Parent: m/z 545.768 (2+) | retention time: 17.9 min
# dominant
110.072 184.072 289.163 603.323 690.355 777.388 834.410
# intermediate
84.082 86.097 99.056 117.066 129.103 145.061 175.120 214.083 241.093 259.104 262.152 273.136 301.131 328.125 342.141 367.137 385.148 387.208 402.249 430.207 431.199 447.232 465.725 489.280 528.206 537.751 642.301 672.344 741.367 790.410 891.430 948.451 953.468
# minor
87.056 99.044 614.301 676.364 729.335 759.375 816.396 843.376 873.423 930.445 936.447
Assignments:
y6: 676.36
y7: 790.41
y8: 953.47
b2: 301.13
b5: 642.30
b6: 729.34
b7: 843.38
y1-H2O: 129.10
y8-NH3: 936.45
a2: 273.14
K-NH3 immonium: 84.08
L/I immonium: 86.10
N immonium: 87.06
H immonium: 110.07
Proposed sequence: HYNNISNTK
Confidence in the match: 99%
Modified residues: none
Chemical formula: C46H71N15O16
Share of listed intensity explained: 18%
Cleavages seen: 6 of 8
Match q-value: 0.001
Species: Plasmodium falciparum
Neutral mass: 1089.521 Da

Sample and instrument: Taxonomy: Plasmodium falciparum 3D7. Sample details: strain: 3D7. The protease here was trypsin. For these measurements the instrument was Q Exactive HF-X and fragmentation was done by HCD.